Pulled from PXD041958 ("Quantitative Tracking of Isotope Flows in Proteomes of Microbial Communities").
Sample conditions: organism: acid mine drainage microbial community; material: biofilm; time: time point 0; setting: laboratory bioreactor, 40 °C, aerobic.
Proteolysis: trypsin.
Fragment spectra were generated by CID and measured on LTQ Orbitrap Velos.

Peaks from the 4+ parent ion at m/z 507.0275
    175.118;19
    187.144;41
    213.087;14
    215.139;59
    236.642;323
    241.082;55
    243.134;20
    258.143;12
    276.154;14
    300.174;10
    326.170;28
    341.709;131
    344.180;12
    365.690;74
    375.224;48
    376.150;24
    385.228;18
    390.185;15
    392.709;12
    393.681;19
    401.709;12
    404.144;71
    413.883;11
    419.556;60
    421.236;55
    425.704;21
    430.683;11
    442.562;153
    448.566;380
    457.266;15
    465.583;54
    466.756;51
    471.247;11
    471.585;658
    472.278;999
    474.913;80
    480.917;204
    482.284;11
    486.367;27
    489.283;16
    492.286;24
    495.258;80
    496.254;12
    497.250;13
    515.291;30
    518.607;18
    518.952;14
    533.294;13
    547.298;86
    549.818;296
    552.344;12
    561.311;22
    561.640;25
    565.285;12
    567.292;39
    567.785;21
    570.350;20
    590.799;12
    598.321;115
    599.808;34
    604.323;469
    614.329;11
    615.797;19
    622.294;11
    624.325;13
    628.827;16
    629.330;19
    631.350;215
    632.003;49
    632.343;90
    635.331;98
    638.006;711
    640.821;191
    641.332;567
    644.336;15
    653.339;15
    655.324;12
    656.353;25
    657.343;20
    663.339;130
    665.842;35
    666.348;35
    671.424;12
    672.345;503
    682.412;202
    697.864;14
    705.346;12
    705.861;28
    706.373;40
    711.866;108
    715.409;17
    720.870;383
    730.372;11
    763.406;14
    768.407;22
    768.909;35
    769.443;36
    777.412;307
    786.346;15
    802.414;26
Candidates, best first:
#1 LTEILKQ(+0.98)Q(+0.98)HYSPLPVEK (firm)
Elemental formula: C93H149N21O29; Theoretical neutral mass: 2024.0830 Da; Matched intensity: 61%; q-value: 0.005; Observed mass: 2024.081 Da; Stretches of unproven order: K6-Q7, Q8-H9, E16-K17
Ions assigned: {"a2": 187.144, "b2": 215.139, "y4^2": 236.642, "int(EI)": 243.134, "y2-18": 258.143, "y2": 276.154, "b3-18": 326.170, "y6^2": 341.709, "b3": 344.180, "y3": 375.224, "y7^2": 385.228, "b10^3": 419.556, "y14^4": 421.236, "b11^3": 448.566, "b4": 457.266, "y8^2": 466.756, "y4": 472.278, "b12^3": 480.917, "b13^3": 518.607, "b9^2": 547.298, "b5-18": 552.344, "y14^3": 561.311, "b5": 570.350, "y10-18^2": 590.799, "y10^2": 599.808, "y15^3": 604.323, "b10^2": 628.827, "b10^2 isotope": 629.330, "y16^3": 638.006, "y11-18^2": 655.324, "b11-18^2": 663.339, "b11^2": 672.345, "y6": 682.412, "b12-18^2": 711.866, "b12^2": 720.870, "b13-18^2": 768.407, "b13-18^2 isotope": 768.909, "y7": 769.443, "b13^2": 777.412}